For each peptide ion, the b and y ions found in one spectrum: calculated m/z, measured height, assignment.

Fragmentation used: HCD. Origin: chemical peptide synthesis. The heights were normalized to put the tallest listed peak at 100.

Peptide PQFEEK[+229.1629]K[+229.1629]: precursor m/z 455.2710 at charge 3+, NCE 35
226.119[28%] b2; 367.270[13%] y2^2; 376.276[25%] y1; 431.792[21%] y3^2; 496.313[30%] y4^2; 569.847[100%] y5^2
633.877[36%] y6^2

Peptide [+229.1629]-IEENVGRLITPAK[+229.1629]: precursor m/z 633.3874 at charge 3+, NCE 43
272.686[25%] y3^2; 323.210[3%] y4^2; 343.254[47%] b1; 376.276[84%] y1; 447.313[30%] y2; 472.297[34%] b2
514.290[30%] b7^2; 542.856[3%] y8^2; 544.366[100%] y3; 570.832[5%] b8^2; 592.390[3%] y9^2; 601.339[26%] b3
645.413[36%] y4; 649.411[8%] y10^2; 677.898[5%] b10^2; 713.933[6%] y11^2; 715.382[52%] b4; 758.497[10%] y5
761.943[2%] b12^2; 778.454[8%] y12^2; 814.451[15%] b5; 1253.741[2%] b9

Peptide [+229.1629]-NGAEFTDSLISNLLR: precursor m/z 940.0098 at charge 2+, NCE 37
175.119[48%] y1; 288.203[7%] y2; 344.213[35%] b1; 401.235[21%] b2; 401.287[6%] y3; 472.272[28%] b3
515.330[5%] y4; 601.314[47%] b4; 602.362[13%] y5; 715.446[8%] y6; 748.383[22%] b5; 828.530[6%] y7
849.430[11%] b6; 915.562[100%] y8; 964.457[52%] b7; 1030.589[13%] y9; 1051.489[29%] b8; 1131.637[17%] y10
1164.573[29%] b9; 1277.657[13%] b10; 1278.705[28%] y11; 1364.690[5%] b11; 1407.748[13%] y12; 1478.732[14%] b12
1535.806[21%] y14; 1591.817[4%] b13; 1704.901[10%] b14

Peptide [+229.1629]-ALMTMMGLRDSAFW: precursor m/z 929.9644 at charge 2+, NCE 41
205.097[15%] y1; 301.207[100%] b1; 352.166[8%] y2; 414.291[63%] b2; 545.332[36%] b3; 617.837[6%] b9^2
646.380[39%] b4; 777.420[37%] b5; 908.461[21%] b6; 965.482[33%] b7; 1078.566[8%] b8; 1082.509[7%] y9
1213.549[5%] y10; 1314.597[8%] y11; 1445.637[6%] y12; 1558.721[5%] y13

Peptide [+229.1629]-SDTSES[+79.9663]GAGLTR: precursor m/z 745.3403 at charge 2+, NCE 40
175.119[100%] y1; 276.167[9%] y2; 317.202[25%] b1; 389.251[8%] y3; 432.229[67%] b2; 446.272[7%] y4
533.277[12%] b3; 574.331[20%] y6; 620.309[20%] b4; 749.352[11%] b5